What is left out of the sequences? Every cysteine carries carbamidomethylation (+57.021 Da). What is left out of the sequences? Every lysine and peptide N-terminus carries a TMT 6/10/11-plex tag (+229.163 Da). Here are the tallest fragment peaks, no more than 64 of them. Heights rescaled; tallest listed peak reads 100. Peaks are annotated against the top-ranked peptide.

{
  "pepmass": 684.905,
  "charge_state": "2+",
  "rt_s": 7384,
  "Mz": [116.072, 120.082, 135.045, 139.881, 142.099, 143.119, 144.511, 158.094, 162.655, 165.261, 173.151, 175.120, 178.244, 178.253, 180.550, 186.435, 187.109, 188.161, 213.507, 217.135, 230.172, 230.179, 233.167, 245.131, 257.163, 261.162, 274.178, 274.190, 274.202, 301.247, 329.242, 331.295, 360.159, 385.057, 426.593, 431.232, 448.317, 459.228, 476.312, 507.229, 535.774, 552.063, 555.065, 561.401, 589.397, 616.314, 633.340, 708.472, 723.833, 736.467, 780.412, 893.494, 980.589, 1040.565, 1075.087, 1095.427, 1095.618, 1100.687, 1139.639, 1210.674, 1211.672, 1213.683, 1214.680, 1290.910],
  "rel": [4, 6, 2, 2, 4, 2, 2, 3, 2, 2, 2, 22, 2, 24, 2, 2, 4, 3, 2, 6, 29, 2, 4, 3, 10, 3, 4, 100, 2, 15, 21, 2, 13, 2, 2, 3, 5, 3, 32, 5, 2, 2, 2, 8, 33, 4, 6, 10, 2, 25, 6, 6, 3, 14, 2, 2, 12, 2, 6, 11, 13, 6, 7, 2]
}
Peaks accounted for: y1 +R 175.12, y2 +V 274.19, y5 +PFD 633.34, y6 +F 780.41, y7 +L 893.49, y8 +F 1040.57, b1 +V 329.24, b2 +F 476.31, b3 +L 589.40, b4 +F 736.47, b6 +PF 980.59, b7 +D 1095.62, y1-NH3 158.09, y2-NH3 257.16, y5-NH3 616.31, a1 301.25, a2 448.32, a3 561.40, a4 708.47, int. FP-CO 217.14, int. FL-CO 233.17, int. FP 245.13, int. FL 261.16, int. PFD 360.16, int. PFDV 459.23, int. FPFD 507.23, immonium F 120.08, tag ion 230.17
Candidates:
1. VFLFPFDVR (0.99)
Mods: only the fixed ones; Monoisotopic mass: 1367.7804 Da; Share of listed intensity explained: 75%; Bond coverage: 7 of 8; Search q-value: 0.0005

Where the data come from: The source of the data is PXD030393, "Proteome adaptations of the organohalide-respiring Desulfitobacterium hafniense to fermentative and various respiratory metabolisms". The sample was prepared from Desulfitobacterium hafniense DCB-2. Sample details: strain: DCB-2; material: cells; extract: OFF-Gel peptide fraction; fraction: 05. Proteins were subjected to digestion with trypsin. Recorded with HCD fragmentation (instrument: Orbitrap Fusion Lumos).